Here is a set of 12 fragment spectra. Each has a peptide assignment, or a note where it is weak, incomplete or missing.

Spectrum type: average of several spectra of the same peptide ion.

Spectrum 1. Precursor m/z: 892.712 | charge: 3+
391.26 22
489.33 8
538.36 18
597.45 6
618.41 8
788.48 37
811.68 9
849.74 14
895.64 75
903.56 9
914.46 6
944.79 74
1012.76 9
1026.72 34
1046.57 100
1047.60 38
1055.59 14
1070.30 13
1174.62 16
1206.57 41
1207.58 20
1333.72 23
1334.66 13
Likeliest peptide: RGFAGQGQEDC(cam)HC(cam)TQGVYSFDEK, probability 90%
Share of listed intensity explained: 91%
Order not fixed by the main ion series: R1-G5, Q6-D10, C13-G16, D21-K23
Labelled peaks: 391.26 y3 | 489.33 b5 | 538.36 y4 | 597.45 b16+++ | 788.48 y6 | 895.64 b16++ | 903.56 a9 | 914.46 b9-NH3 | 944.79 b17++ | 1026.72 b18++ | 1046.57 b10 | 1047.60 b10 iso1 | 1055.59 y9-NH3 | 1070.30 b19++ | 1206.57 b11 | 1207.58 b11 iso1 | 1333.72 y11 | 1334.66 y11 iso1

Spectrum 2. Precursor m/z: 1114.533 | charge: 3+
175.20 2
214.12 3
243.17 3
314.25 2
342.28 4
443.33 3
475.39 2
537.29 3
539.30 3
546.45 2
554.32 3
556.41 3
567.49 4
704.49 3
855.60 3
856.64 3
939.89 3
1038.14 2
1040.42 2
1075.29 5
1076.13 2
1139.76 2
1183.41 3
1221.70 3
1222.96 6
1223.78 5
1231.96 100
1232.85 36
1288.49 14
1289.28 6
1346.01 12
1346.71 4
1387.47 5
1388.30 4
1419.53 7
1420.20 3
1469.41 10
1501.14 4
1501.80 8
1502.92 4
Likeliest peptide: VNQYM(ox)DIPSEAAEVIEENRPSPNWPQVGR, probability 99%
Share of listed intensity explained: 54%
Order not fixed by the main ion series: V1-Q3, A11-E17, N18-P20, S21-W24, P25-G28
Labelled peaks: 175.20 y1 | 342.28 b3 | 539.30 y5-NH3 | 556.41 y5 | 704.49 y12++ | 1040.42 y9 | 1075.29 y19++ | 1139.76 y20++ | 1183.41 y21++ | 1231.96 y22++ | 1288.49 y23++ | 1346.01 y24++ | 1419.53 y25++

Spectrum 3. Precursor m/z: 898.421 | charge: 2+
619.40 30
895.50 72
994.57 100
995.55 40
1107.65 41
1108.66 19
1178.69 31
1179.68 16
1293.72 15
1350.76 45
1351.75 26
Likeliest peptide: STEQGDAIVFESELDR, probability 90%
Share of listed intensity explained: 100%
Order not fixed by the main ion series: S1-Q4, F10-E11, S12-R16
Labelled peaks: 619.40 y5 | 895.50 y7 | 994.57 y8 | 995.55 y8 iso1 | 1107.65 y9 | 1108.66 y9 iso1 | 1178.69 y10 | 1179.68 y10 iso1 | 1293.72 y11 | 1350.76 y12 | 1351.75 y12 iso1

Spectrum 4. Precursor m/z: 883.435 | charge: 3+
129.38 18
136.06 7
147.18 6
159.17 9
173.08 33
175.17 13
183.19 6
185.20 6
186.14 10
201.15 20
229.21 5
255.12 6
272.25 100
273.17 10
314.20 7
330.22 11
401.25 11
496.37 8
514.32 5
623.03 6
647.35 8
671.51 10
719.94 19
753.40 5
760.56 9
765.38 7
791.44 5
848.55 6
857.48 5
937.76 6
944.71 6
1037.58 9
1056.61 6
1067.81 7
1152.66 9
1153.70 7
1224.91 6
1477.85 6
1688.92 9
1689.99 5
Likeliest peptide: TVEALMEGKPN(deam)PEVDNYLLFDPR, probability 95%
Share of listed intensity explained: 61%
Order not fixed by the main ion series: T1-V2, M6-P10, P12-V14, N16-Y17, L19-D21
Labelled peaks: 136.06 Imm-Y | 173.08 a2 | 175.17 y1 | 183.19 b2-H2O | 201.15 b2 | 255.12 y2-NH3 | 272.25 y2 | 330.22 b3 | 401.25 b4 | 496.37 b5-H2O | 514.32 b5 | 647.35 y5 | 760.56 y6 | 1037.58 y8 | 1056.61 b10 | 1152.66 y9 | 1224.91 y21++ | 1477.85 y12

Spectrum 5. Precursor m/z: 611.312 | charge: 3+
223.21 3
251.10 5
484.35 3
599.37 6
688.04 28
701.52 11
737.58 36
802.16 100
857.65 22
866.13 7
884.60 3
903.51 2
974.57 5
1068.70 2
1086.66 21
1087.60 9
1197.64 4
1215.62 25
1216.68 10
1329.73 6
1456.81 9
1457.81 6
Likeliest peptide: TQEVMRQEEAIELQK, probability 90%
Share of listed intensity explained: 61%
Order not fixed by the main ion series: M5-E9, A10-K15
Labelled peaks: 688.04 y11++ | 701.52 y6 | 737.58 y12++ | 802.16 y13++ | 866.13 y14++ | 1456.81 y12-NH3 | 1457.81 y12-NH3 iso1

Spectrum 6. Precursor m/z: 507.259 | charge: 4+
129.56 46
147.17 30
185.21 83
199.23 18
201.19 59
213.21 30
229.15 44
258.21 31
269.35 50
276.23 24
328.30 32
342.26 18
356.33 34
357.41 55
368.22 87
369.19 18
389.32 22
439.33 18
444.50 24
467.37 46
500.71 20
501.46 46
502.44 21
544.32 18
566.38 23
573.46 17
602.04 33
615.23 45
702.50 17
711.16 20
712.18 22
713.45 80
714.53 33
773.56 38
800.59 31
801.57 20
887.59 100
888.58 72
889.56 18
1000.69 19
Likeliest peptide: VMHVVEEDADKAEALIEK, probability 99%
Share of listed intensity explained: 29%
Order not fixed by the main ion series: V1-H3, A9-K11, A14-L15
Labelled peaks: 147.17 y1 | 213.21 b2-H2O | 276.23 y2 | 368.22 b3 | 369.19 b3 iso1 | 389.32 y3 | 439.33 a4 | 467.37 b4 | 544.32 y10++ | 566.38 b5 | 573.46 y5 | 602.04 y11++ | 702.50 y6 | 773.56 y7

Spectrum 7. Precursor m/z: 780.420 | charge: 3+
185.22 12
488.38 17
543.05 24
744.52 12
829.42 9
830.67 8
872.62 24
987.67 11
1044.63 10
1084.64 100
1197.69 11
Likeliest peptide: TLSQVEAEGQVLPDGTLLVGGQK, probability 60%
Labelled peaks: 488.38 y5 | 543.05 y11++ | 872.62 y9 | 987.67 y10 | 1084.64 y11 | 1197.69 y12

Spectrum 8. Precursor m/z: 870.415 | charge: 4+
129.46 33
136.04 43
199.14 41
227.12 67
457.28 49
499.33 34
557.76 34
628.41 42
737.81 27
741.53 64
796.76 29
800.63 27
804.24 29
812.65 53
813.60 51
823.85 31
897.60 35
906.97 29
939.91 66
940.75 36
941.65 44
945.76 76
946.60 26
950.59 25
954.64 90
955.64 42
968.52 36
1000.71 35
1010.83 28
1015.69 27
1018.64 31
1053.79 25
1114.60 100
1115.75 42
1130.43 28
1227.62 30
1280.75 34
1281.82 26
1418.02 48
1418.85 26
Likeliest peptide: STPETEPGSAQIYHYLSFGWLC(cam)GGVIEHASGK, probability 90%
Share of listed intensity explained: 41%
Order not fixed by the main ion series: S1-E6, P7-W20, G24-V25, H28-K32
Labelled peaks: 136.04 Imm-Y | 499.33 y5 | 628.41 y6 | 741.53 y7 | 800.63 y15-H2O++ | 897.60 y9 | 945.76 y26+++ | 954.64 y10 | 955.64 y10 iso1 | 1114.60 y11 | 1115.75 y11 iso1 | 1227.62 y12 | 1418.02 y26++

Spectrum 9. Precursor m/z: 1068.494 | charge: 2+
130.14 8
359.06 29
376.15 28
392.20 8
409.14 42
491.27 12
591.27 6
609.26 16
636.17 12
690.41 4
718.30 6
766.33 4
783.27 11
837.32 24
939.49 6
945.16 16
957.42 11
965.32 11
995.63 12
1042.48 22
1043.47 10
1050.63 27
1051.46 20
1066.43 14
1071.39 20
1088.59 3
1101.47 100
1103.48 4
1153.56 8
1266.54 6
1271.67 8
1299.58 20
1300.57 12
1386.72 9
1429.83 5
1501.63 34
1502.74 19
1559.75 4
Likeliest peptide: RHDSLSSSSLTQSDGSDQTK, probability 99%
Share of listed intensity explained: 65%
Order not fixed by the main ion series: R1-D3, S4-L5, G15-S16
Labelled peaks: 130.14 y1-NH3 | 359.06 y3-NH3 | 376.15 y3 | 392.20 b3-NH3 | 409.14 b3 | 491.27 y4 | 591.27 b5-H2O | 609.26 b5 | 766.33 b7-NH3 | 783.27 b7 | 837.32 y8 | 939.49 b9-H2O | 945.16 b18++ | 957.42 b9 | 965.32 y9 | 995.63 b19++ | 1042.48 a10 | 1066.43 y10 | 1153.56 b11-H2O | 1266.54 y12 | 1271.67 a12 | 1299.58 b12 | 1300.57 b12 iso1 | 1386.72 b13 | 1501.63 b14 | 1502.74 b14 iso1

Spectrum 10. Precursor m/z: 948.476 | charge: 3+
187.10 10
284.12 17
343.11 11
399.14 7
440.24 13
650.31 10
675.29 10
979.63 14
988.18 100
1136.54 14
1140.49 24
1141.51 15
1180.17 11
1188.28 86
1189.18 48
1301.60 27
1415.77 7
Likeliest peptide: VGVVLSGGQAPGGHNVIC(cam)GIFDYLQ(deam)ER, probability 50% / VGVVLSGGQAPGGHN(deam)VIC(cam)GIFDYLQER, probability 5%
Labelled peaks under the best match: 399.14 b9++ | 440.24 a5 | 979.63 y17-H2O++ | 988.18 y17++ | 1140.49 b23-H2O++ | 1188.28 y22++ | 1301.60 y10

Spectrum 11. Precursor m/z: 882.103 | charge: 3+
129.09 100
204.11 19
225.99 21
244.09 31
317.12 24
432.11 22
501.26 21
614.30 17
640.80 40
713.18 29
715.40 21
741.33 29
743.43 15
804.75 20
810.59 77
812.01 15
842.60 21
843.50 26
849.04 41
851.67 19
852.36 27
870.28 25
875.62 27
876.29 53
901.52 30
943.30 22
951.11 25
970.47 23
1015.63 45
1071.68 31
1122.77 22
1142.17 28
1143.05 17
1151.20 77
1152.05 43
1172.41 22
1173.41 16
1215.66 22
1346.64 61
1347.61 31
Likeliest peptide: VDKGTIEVVGTDKETTTQ(deam)GHDDLGK, probability 99%
Share of listed intensity explained: 58%
Order not fixed by the main ion series: V9-T17, G19-D21, G24-K25
Labelled peaks: 129.09 y1-H2O | 204.11 y2 | 317.12 y3 | 432.11 y4 | 501.26 b5 | 614.30 b6 | 715.40 y20+++ or a7 | 741.33 y7 | 743.43 b7 | 810.59 y23+++ | 842.60 b8 | 849.04 y24+++ | 852.36 y16++ or y8-H2O | 870.28 y8 | 876.29 parent-H2O+++ | 943.30 b18-H2O++ or y18-NH3++ | 970.47 a10 | 1015.63 y19++ | 1122.77 y21++ | 1151.20 y22++ | 1215.66 y23++

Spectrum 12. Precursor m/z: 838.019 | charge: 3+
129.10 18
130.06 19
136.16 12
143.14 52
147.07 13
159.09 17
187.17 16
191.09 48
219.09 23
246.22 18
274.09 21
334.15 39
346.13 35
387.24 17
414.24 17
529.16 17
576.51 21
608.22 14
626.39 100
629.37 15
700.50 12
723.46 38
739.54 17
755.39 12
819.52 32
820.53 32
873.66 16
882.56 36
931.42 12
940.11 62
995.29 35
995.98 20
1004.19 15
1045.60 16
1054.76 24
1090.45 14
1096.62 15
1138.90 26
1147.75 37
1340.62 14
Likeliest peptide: SMDATQN(deam)GQTHDEEEDFGTGTIK, probability 90% / SMDATQNGQ(deam)THDEEEDFGTGTIK, probability 5%
Share of listed intensity explained: 49%
Order not fixed by the main ion series: S1-M2, G8-T10, D12-E13, E14-D16, G18-I22
Labelled peaks under the best match: 129.10 y1-H2O | 130.06 y1-NH3 | 147.07 y1 | 191.09 a2 | 219.09 b2 | 334.15 b3 | 387.24 b4-H2O | 576.51 y6 | 723.46 y7 | 739.54 y13++ | 873.66 y16-H2O++ | 882.56 y16++ | 940.11 y17++ | 1004.19 y18++ | 1045.60 y19-H2O++ | 1054.76 y19++ | 1090.45 y20++ | 1096.62 y10 | 1147.75 y21++ | 1340.62 y12

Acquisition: The sample was obtained from Zea mays. Fragmentation type: HCD. MS2 resolution: low (0.5 m/z tolerance).